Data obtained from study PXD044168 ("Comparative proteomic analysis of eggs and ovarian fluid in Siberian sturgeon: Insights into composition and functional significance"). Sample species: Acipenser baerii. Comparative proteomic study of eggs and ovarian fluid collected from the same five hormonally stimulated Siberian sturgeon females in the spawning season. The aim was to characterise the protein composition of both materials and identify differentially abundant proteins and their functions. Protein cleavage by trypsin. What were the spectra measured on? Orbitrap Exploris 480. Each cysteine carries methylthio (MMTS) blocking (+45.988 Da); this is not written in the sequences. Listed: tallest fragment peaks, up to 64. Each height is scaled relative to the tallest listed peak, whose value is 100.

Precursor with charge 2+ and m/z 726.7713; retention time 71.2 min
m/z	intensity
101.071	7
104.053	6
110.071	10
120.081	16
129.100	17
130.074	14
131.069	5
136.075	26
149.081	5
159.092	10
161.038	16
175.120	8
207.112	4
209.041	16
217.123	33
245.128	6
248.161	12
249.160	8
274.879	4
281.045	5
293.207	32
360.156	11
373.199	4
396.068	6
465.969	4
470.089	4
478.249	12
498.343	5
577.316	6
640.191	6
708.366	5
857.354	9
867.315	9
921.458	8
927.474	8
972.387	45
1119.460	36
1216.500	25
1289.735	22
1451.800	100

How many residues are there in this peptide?
Residues: 12.

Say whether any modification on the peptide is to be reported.
Nope.

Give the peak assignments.
248.161 is y2 +TK, 478.249 is y4 +TE, 577.316 is y5 +V, 708.366 is y6 +M, 857.354 is y7 +C, 972.387 is y8 +D, 1119.460 is y9 +F, 1216.500 is y10 +P, 209.041 is a2, 360.156 is internal PFD, 396.068 is internal DCM, 640.191 is internal PFDCM, 104.053 is imm. M, 120.081 is imm. F

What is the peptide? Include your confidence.
SCPFDCMVTETK [99%]